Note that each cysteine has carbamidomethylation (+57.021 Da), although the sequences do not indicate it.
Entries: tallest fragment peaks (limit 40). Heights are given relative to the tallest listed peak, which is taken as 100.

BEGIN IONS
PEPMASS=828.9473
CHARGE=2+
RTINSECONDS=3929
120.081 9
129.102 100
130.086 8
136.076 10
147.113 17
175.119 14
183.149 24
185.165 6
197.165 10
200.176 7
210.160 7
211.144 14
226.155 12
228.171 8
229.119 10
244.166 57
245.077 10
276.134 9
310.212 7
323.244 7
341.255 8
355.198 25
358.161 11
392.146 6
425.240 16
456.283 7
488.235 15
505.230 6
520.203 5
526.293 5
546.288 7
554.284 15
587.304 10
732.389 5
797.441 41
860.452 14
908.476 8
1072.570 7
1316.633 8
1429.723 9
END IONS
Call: KVLDEFQPLVDEPK [secure, 99%]
Precursor error: +1.8 ppm
Explained intensity: 86%
Cleavages seen: 10 of 13
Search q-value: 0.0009
Precursor neutral mass: 1655.880 Da
Peptide ends: one end was not made by the enzyme
Annotated peaks:
immonium F	120.081
y1-H2O	129.102
y1-NH3	130.086
y1	147.113
a2	200.176
b2-H2O	210.160
b2-NH3	211.144
y2-H2O	226.155
b2	228.171
internal-LD	229.119
y2	244.166
internal-DE	245.077
internal-FQ	276.134
internal-PLV	310.212
b3-H2O	323.244
b3	341.255
y3-H2O	355.198
internal-LDE	358.161
internal-DEF	392.146
internal-PLVD	425.240
b4	456.283
y4	488.235
internal-LDEF	505.230
internal-DEFQ	520.203
internal-PLVDE	554.284
y5	587.304
b6	732.389
y7	797.441
b7	860.452
y8-NH3	908.476
y9	1072.570
y11	1316.633
y12	1429.723

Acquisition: For digestion, trypsin was used. Fragmentation was carried out by HCD, with Q Exactive as the instrument.